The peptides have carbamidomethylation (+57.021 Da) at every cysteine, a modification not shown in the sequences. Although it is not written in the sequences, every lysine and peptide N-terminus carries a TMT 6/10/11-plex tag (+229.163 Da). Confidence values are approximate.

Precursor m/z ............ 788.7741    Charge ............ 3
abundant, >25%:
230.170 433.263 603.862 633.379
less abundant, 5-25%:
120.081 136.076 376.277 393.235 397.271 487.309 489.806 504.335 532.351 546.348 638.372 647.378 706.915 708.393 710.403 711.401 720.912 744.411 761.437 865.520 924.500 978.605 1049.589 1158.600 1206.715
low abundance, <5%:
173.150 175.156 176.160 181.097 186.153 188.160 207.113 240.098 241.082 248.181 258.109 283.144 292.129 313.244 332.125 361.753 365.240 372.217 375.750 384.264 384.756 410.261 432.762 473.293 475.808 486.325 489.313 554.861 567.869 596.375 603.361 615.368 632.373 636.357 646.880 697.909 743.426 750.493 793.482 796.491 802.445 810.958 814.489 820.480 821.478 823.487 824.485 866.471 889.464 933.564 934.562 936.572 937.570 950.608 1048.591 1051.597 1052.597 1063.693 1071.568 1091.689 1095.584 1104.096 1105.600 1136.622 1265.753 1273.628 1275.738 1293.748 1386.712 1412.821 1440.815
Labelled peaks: Imm-F at 120.08, Imm-Y at 136.08, tag ion at 230.17, QE-H2O internal at 240.10, QE internal at 258.11, YQ internal at 292.13, a1 at 365.24, y4-H2O 2+ at 372.22, b2 2+ at 375.75, y1 at 376.28, b1 at 393.24, b3 2+ at 433.26, KD internal at 473.29, y2-H2O at 486.33, y2-NH3 at 487.31, b4 2+ at 489.81, y2 at 504.34, b5 2+ at 546.35, b6 2+ at 603.86, y3-H2O at 615.37, y3 at 633.38, b7-H2O 2+ at 638.37, b7 2+ at 647.38, b8 2+ at 720.91, y4-H2O at 743.43, y4-NH3 at 744.41, b2 at 750.49, y4 at 761.44, b9 2+ at 802.45, b3 at 865.52, b10 2+ at 866.47, y5 at 924.50, a4 at 950.61, b4 at 978.61, a5 at 1063.69, y6 at 1071.57, b5 at 1091.69, y7 at 1158.60, b6 at 1206.72, a7 at 1265.75, y8 at 1273.63, b7-H2O at 1275.74, b7 at 1293.75, y9 at 1386.71, a8 at 1412.82, b8 at 1440.82
Candidate: YKDIIDSFYQEQK (firm, 99%)
PTMs: only the fixed ones; Calculated mass: 2363.2981 Da; Mass error: +1.0 ppm; Explained intensity: 77%; Bonds covered: 12 of 12; Species: Rattus norvegicus; Precursor neutral mass: 2363.300 Da; Order taken from the database: none

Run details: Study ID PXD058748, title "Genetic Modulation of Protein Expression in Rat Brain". Source species: Rattus norvegicus. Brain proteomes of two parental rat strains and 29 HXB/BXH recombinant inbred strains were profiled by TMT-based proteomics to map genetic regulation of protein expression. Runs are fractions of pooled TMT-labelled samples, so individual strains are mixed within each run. Experimental condition: material: whole brain. The sample was digested using trypsin. Mass spectrometer Orbitrap Fusion, fragmentation HCD.